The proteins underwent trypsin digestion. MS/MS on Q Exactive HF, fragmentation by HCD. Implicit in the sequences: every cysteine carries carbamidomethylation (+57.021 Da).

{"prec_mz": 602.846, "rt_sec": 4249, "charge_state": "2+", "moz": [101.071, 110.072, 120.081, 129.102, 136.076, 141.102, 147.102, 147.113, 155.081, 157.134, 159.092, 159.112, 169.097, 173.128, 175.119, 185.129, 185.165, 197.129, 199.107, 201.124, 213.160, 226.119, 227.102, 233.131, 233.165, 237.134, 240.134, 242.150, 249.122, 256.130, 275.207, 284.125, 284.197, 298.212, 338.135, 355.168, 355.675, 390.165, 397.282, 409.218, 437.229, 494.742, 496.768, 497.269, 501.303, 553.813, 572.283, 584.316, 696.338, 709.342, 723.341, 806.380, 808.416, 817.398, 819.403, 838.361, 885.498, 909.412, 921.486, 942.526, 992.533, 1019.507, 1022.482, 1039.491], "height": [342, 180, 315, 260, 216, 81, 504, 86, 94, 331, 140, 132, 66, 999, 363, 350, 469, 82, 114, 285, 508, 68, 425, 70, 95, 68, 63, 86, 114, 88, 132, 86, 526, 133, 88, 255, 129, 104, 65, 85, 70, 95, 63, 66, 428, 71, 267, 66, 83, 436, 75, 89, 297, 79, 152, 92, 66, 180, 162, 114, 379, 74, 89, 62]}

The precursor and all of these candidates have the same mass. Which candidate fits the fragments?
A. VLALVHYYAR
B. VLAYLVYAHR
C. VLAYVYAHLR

Final answer: A, VLALVHYYAR. b and y ions matched: 11 for A, 6 for B and 6 for C.

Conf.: confident, 99%
Peak labels: imm(H) 110.072; imm(Y) 136.076; y1 175.119; a2 185.165; b2 213.160; b3 284.197; internal LAL 298.212; b4 397.282; y3 409.218; y8(2+) 496.768; y8(2+) 13C 497.269; y4 572.283; y5 709.342; y6 808.416; y7 921.486; y8 992.533